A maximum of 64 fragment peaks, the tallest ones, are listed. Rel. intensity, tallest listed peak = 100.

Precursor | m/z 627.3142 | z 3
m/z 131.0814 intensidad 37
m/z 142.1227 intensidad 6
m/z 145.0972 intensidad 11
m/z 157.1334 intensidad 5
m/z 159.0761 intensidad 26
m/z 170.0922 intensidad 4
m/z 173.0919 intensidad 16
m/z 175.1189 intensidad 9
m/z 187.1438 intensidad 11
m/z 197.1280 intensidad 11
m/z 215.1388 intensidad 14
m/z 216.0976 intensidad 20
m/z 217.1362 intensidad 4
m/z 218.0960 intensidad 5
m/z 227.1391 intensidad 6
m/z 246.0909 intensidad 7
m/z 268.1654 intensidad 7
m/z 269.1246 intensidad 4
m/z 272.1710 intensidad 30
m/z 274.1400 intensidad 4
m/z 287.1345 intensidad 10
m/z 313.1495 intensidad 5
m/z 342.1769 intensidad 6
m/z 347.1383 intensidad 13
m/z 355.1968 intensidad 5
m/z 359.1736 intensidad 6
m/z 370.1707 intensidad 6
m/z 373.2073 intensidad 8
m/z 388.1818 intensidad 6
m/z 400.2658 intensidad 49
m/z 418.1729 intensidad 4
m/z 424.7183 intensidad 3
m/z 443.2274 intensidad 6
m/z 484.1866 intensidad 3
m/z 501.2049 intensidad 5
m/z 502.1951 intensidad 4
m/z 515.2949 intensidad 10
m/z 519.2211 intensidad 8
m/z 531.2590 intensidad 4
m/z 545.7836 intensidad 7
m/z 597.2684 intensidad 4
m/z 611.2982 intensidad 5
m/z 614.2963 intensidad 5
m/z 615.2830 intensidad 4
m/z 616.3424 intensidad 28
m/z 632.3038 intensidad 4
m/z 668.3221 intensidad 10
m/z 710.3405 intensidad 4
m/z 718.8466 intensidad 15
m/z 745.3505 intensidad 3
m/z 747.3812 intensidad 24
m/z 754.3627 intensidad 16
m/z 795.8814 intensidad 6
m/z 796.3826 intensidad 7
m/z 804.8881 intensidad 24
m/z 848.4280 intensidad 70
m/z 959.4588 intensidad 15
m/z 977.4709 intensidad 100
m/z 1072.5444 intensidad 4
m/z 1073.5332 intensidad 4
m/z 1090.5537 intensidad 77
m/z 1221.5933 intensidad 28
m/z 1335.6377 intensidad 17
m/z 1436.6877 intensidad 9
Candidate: SAITATNMLETMTDKPR (confidence 99%)
PTMs: none
Theoretical neutral mass: 1878.9179 Da
Matched intensity: 88%
Backbone bonds with an ion: 14 of 16
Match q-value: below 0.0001
Source protein: Pyruvate kinase (pyk, A0AAX1K3G1)
Protein positions: 301-317
Species: Streptococcus mutans
Order not fixed by the main ion series: S1-A2, I3-T4
Peak labels:
131.0814,a2
145.0972,int(TA-CO)
159.0761,b2
173.0919,int(TA)
175.1189,y1
187.1438,int(IT-CO)
197.1280,int(IT-H2O)
215.1388,int(IT)
216.0976,int(TN)
218.0960,int(NM-CO)
246.0909,int(NM)
269.1246,int(ATN-H2O)
272.1710,y2
274.1400,int(TAT)
287.1345,int(ATN)
347.1383,int(TNM)
355.1968,b4-H2O
359.1736,int(NML)
373.2073,b4
388.1818,int(TATN)
400.2658,y3
418.1729,int(ATNM)
424.7183,y7++
515.2949,y4
545.7836,y9++
611.2982,y10++
616.3424,y5
668.3221,y11++
718.8466,y12++
747.3812,y6
754.3627,y13++
795.8814,b15-H2O++
796.3826,b15-H2O++ 13C
804.8881,b15++
848.4280,y7
959.4588,y8-H2O
977.4709,y8
1072.5444,y9-H2O
1073.5332,y9-NH3
1090.5537,y9
1221.5933,y10
1335.6377,y11
1436.6877,y12

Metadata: This one is from Streptococcus mutans serotype C. Experimental condition: material: cytoplasmic membrane; medium: Terleckyj defined medium; genotype: sfp deletion. enzyme=trypsin. Spectra were acquired on Q Exactive HF.